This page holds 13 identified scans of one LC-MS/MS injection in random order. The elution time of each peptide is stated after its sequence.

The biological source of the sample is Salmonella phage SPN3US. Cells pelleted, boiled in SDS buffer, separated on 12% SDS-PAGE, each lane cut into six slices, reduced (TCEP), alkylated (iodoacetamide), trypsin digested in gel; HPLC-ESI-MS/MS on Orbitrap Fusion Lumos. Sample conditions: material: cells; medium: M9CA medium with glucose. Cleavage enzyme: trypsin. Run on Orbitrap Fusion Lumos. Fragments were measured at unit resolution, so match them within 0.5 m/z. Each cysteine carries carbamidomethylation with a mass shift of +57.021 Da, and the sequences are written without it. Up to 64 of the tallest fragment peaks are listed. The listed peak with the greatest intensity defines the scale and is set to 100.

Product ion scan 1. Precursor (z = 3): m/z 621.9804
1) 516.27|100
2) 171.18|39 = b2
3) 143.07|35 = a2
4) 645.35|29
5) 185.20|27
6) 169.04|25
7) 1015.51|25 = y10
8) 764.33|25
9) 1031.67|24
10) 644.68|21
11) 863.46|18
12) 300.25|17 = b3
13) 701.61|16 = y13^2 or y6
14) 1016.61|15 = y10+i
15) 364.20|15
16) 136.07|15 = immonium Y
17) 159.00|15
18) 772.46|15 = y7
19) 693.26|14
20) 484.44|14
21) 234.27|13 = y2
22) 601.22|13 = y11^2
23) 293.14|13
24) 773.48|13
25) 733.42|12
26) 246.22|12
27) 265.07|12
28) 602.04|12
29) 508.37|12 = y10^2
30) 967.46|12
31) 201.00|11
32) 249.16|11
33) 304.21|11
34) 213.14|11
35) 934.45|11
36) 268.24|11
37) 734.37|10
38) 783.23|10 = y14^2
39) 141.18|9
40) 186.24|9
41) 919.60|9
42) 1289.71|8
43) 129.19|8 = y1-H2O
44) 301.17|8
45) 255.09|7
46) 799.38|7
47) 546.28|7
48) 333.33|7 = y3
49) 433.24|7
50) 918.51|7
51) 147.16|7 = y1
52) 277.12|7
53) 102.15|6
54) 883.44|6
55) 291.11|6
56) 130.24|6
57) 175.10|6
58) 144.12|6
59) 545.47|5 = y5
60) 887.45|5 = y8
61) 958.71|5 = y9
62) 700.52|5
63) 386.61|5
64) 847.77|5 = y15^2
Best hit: VAEYLSWGADARPDVSK, 99%
RT (min): 63.4

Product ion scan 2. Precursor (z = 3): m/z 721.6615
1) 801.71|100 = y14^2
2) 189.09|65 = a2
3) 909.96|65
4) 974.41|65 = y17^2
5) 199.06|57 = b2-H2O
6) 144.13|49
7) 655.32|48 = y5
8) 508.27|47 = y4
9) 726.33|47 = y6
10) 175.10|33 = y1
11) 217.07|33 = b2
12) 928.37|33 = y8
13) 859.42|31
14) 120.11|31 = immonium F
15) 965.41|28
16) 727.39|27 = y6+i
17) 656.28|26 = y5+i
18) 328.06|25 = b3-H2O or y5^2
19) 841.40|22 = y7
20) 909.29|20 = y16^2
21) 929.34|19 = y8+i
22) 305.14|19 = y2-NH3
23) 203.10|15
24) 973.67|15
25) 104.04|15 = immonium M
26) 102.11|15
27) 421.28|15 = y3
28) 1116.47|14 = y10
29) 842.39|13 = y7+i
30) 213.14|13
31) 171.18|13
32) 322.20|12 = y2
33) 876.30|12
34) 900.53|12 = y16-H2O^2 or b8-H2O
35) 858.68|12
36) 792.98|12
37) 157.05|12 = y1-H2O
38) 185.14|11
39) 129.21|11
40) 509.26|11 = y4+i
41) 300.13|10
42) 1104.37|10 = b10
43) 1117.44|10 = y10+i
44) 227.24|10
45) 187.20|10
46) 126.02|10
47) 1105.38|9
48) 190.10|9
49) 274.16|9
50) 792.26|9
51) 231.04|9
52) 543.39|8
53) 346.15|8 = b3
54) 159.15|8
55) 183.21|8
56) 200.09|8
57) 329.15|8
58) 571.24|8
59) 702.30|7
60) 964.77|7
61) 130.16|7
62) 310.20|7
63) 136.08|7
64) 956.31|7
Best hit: DTETDSRLEGMSDAFSVFR, 99%
RT (min): 80.9

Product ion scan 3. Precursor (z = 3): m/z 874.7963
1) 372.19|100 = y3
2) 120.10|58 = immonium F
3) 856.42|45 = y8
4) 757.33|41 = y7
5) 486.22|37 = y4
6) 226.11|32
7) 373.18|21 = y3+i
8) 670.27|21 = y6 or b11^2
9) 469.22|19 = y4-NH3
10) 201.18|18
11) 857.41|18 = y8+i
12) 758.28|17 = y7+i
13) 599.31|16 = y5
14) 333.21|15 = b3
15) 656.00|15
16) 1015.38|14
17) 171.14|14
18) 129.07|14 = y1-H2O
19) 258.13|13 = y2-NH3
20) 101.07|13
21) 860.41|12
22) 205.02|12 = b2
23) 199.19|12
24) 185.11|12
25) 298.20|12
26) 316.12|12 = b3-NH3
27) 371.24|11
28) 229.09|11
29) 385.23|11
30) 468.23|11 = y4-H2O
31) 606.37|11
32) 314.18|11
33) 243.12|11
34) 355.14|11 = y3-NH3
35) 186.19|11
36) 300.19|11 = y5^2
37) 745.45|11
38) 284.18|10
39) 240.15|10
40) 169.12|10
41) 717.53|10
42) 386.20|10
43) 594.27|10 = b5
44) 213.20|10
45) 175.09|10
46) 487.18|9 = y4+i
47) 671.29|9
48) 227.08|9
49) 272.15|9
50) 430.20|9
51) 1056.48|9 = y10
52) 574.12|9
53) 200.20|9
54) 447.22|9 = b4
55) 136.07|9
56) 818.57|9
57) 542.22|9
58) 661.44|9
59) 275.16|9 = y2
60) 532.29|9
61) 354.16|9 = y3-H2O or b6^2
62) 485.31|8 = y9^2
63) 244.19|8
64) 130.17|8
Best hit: FGQNFLNDRFVIDSIVSAINPQK, 99%
RT (min): 111.0

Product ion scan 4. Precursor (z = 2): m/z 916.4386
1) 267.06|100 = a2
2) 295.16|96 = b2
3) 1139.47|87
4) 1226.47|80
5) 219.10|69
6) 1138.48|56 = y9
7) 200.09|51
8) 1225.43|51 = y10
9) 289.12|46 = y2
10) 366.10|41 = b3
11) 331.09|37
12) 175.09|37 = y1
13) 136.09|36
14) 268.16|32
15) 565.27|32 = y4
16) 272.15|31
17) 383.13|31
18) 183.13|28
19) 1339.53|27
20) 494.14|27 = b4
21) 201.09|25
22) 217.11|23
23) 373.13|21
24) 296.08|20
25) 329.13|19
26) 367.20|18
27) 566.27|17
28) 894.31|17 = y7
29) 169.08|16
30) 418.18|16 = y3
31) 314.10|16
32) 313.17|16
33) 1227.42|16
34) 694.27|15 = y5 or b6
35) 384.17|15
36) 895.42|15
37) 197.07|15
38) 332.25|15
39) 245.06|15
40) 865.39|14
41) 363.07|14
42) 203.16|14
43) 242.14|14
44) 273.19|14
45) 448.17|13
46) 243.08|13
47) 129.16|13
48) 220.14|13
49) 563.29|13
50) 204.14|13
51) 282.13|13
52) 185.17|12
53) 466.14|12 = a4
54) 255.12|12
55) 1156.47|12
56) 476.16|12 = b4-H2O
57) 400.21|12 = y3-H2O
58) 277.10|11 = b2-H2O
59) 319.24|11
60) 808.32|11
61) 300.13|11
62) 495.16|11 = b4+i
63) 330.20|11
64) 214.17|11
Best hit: YMAQISPFSLEFENR, 99%
RT (min): 81.0

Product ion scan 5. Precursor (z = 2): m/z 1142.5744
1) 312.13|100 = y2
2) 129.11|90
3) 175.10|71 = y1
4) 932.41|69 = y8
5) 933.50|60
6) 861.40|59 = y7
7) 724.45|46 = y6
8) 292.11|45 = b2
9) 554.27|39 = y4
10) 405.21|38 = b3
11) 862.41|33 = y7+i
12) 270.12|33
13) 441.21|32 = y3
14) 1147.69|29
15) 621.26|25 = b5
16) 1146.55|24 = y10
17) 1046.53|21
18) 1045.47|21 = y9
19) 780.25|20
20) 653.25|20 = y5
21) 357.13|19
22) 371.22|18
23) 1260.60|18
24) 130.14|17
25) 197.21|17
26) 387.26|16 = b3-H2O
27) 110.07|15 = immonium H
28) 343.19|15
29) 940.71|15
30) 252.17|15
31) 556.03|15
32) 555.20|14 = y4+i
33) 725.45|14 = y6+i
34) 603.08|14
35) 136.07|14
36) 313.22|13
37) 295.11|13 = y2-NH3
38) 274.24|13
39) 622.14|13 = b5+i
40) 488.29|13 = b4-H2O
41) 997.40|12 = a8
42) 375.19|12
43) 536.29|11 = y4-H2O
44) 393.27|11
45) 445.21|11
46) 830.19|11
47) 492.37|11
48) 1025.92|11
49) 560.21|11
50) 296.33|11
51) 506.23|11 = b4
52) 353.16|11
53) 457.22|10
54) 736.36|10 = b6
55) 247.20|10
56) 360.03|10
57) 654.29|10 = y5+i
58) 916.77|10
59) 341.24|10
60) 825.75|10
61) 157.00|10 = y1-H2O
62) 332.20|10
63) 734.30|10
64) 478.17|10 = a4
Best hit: YKLTDDECLTIAHAVLEHR, 99%
RT (min): 66.9

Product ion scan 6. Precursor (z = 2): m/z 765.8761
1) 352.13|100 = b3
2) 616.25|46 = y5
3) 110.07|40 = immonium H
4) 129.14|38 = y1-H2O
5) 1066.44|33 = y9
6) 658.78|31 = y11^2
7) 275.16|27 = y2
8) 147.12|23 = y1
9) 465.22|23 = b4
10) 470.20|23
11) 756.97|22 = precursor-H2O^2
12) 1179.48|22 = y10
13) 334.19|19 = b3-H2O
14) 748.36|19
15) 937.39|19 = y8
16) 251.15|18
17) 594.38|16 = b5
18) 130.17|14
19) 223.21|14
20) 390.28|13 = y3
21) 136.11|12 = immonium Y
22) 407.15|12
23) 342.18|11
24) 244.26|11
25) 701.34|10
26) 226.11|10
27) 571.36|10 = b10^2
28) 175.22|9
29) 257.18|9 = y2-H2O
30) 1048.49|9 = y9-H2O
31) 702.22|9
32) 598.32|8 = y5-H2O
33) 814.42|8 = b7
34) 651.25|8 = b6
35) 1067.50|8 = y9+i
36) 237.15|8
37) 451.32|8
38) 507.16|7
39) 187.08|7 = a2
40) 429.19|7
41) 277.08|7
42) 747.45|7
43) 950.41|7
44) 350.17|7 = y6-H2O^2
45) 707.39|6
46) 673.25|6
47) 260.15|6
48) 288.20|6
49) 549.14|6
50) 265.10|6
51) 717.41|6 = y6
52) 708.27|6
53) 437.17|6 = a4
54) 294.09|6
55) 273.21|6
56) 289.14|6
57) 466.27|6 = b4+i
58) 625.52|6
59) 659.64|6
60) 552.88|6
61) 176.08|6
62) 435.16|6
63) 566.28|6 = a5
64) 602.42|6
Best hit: DVHIEGYTPEDKK, 99%
RT (min): 34.9

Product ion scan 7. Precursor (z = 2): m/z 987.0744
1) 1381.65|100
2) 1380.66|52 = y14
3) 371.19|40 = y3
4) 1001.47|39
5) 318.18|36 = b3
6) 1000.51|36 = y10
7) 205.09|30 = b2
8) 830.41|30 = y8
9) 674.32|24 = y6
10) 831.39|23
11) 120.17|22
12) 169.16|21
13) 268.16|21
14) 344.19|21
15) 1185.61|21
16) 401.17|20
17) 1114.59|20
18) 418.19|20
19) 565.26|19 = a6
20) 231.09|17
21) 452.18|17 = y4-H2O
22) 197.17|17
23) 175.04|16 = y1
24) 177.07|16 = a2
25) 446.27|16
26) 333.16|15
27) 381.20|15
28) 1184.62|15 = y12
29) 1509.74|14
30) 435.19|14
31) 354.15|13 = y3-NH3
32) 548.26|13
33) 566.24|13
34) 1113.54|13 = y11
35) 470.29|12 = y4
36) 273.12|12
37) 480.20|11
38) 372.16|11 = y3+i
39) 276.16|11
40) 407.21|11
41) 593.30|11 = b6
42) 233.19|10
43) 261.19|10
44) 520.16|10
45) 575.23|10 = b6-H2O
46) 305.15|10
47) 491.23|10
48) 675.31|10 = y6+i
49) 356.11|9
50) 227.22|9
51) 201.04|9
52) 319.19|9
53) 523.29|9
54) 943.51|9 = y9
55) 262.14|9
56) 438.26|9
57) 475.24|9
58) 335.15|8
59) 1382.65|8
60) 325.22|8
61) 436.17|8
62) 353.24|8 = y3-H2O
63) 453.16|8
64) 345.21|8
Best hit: GFLFGAPVALGLGVGFVPVR, 99%
RT (min): 115.6

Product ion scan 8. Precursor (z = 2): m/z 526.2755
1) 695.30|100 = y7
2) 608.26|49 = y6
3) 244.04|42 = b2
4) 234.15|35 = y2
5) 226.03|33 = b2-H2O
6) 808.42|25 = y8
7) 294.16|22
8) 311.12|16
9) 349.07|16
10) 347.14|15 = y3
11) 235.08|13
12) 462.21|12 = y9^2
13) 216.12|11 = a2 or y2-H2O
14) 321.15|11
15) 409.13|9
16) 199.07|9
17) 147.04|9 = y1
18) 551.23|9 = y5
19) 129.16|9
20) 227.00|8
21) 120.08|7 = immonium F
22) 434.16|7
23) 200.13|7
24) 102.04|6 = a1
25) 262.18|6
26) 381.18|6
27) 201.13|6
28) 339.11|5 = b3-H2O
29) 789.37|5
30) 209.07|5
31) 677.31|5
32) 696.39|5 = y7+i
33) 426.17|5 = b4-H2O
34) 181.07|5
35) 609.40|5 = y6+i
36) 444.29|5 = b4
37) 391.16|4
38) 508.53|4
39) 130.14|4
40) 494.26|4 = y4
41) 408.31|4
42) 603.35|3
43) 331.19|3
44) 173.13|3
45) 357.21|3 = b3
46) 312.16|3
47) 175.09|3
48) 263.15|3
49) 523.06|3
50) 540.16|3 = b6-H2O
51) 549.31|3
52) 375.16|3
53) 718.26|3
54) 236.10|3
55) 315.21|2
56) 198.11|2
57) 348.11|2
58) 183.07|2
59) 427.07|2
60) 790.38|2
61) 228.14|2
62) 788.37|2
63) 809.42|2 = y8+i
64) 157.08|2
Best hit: ENISGGFISK, 99%
RT (min): 44.3

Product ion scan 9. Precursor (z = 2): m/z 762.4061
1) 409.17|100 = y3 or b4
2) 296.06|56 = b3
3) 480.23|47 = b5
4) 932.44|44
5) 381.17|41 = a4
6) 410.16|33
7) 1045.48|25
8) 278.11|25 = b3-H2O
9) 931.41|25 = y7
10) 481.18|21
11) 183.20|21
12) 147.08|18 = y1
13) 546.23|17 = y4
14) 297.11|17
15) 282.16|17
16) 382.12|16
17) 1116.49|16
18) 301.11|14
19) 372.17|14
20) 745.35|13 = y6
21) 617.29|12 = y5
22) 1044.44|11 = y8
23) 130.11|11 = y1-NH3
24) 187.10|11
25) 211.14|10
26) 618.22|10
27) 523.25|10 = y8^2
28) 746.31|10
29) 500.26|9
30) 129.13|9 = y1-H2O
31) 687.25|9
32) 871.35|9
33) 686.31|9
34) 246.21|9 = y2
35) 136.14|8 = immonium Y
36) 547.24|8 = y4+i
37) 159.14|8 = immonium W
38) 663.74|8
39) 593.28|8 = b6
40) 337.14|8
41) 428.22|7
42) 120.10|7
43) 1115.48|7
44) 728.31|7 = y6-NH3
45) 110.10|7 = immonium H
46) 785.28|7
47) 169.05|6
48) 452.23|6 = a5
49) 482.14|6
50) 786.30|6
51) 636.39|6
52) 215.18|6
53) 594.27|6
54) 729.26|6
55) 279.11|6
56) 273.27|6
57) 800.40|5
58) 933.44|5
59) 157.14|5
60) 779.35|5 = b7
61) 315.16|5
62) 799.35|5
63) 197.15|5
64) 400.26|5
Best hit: (pyro)-QSPLALWQAHYVK, 99%
RT (min): 71.3

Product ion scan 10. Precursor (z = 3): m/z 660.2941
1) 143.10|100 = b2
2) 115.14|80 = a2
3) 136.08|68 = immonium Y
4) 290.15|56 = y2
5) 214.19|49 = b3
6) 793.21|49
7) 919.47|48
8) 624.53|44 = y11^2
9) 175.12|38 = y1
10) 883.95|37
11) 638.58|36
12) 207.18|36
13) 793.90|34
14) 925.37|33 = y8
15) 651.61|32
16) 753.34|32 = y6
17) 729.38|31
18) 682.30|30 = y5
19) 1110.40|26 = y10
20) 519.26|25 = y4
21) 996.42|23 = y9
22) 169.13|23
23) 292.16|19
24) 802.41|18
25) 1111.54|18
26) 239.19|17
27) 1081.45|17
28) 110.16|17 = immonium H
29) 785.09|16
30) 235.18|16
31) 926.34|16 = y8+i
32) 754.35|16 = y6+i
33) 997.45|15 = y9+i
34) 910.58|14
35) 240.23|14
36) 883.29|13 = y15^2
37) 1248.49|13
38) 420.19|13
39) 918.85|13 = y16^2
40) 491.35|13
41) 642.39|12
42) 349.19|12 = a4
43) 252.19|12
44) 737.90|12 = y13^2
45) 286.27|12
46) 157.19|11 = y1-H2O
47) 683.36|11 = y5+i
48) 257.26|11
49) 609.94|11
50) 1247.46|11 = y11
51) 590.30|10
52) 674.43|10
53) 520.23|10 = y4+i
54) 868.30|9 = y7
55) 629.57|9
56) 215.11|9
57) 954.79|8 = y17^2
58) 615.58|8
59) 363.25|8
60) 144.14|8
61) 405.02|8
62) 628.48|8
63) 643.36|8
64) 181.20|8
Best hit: AAAYQQVHNAGDAYNDDR, 99%
RT (min): 45.4

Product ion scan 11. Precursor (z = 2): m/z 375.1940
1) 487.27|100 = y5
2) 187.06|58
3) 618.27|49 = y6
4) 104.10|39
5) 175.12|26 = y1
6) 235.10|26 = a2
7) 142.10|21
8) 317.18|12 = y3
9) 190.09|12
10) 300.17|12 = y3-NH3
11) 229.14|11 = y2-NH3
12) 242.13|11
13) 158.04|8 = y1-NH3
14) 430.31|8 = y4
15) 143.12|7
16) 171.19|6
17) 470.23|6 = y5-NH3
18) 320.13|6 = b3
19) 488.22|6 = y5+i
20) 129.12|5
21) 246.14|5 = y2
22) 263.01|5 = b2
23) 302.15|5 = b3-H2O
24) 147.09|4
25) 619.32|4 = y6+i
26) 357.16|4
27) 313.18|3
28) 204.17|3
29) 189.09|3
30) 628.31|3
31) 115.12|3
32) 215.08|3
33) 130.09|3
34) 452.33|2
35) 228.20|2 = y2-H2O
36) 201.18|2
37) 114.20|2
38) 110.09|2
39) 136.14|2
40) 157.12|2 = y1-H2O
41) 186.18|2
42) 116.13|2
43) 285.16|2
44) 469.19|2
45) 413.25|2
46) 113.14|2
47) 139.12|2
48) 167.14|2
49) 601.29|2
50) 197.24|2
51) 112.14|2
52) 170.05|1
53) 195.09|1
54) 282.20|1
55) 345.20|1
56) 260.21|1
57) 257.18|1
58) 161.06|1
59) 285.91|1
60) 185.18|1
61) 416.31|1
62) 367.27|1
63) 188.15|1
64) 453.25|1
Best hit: MMGLAAR, 99%
RT (min): 33.8

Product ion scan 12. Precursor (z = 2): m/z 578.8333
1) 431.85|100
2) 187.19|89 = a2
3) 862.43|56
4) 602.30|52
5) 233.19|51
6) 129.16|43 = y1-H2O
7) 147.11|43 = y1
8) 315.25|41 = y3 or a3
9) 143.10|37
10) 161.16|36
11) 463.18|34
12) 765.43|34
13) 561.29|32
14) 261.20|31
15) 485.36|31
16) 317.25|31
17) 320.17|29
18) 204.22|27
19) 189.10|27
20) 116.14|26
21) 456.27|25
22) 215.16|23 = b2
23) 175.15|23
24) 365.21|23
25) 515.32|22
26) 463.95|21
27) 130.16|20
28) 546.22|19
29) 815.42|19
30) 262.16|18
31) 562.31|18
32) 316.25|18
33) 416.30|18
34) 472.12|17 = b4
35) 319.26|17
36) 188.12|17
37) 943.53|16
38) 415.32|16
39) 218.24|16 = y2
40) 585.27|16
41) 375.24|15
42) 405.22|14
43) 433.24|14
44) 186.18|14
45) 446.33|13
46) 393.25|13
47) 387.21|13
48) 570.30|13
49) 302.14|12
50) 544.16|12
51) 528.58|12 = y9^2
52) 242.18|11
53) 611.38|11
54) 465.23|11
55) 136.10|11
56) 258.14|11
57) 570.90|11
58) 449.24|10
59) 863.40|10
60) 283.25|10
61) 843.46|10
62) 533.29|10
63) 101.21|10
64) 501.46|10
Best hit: TLQEEKIPAK, 99%
RT (min): 38.1

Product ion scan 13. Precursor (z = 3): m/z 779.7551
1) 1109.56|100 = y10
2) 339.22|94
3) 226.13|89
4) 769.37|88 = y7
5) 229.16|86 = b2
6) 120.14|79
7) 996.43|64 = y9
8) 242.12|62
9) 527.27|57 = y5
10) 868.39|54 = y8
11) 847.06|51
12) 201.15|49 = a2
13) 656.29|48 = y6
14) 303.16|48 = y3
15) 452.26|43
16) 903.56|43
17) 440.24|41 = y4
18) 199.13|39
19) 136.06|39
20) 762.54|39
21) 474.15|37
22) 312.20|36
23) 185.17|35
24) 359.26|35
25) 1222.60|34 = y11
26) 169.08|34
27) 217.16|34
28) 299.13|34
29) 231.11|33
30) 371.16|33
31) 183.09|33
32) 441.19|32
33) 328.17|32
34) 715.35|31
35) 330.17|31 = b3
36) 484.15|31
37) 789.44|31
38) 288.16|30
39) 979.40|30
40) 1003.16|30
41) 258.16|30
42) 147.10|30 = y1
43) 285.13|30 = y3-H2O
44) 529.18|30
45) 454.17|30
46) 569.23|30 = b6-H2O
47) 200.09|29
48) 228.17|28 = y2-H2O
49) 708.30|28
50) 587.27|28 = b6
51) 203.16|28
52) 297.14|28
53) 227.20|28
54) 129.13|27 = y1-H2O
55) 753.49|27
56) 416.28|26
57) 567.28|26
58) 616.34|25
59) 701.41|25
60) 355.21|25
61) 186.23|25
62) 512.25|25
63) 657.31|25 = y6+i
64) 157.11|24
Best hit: IDTEGALLGNMILQVLESHGVK, 99%
RT (min): 115.8